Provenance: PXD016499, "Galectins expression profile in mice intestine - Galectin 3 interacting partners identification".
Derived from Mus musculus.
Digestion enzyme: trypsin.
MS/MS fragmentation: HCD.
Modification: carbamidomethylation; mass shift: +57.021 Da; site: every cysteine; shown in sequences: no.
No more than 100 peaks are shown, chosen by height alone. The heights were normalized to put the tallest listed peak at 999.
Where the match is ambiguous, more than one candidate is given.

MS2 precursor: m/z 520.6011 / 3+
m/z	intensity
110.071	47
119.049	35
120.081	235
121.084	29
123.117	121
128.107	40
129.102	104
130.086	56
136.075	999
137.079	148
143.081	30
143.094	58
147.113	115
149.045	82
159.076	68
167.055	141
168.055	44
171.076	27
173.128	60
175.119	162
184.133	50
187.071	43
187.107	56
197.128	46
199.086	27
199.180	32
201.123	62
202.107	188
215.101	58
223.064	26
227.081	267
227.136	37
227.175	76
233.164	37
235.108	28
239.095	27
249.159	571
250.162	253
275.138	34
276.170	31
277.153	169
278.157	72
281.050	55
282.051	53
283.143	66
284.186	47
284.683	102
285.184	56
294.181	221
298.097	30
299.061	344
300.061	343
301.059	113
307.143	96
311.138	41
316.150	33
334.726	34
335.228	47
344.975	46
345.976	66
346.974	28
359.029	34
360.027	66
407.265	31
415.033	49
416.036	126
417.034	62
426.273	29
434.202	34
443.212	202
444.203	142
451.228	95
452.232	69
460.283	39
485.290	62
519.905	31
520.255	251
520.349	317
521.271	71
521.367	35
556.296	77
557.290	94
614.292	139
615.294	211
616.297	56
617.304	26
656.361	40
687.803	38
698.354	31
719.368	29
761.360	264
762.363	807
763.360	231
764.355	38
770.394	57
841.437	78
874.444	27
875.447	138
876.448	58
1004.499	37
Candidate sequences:
#1 [+26.0157]-TSLDLYANVIHCK (prob. 90%)
Calculated mass: 1558.7814 Da
Bonds covered: 10 of 12
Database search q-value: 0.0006
Residues the ladder does not order: T1-S2, L3-D4
Fragment annotation: 110.071 is imm H; 129.102 is y1-H2O; 130.086 is y1-NH3; 136.075 is imm Y; 137.079 is imm Y M+1; 147.113 is y1; 187.107 is a2; 215.101 is b2; 307.143 is y2; 316.150 is int(SLD); 443.212 is b4; 444.203 is y3; 556.296 is b5; 557.290 is y4; 656.361 is y5; 719.368 is b6; 770.394 is y6; 841.437 is y7; 1004.499 is y8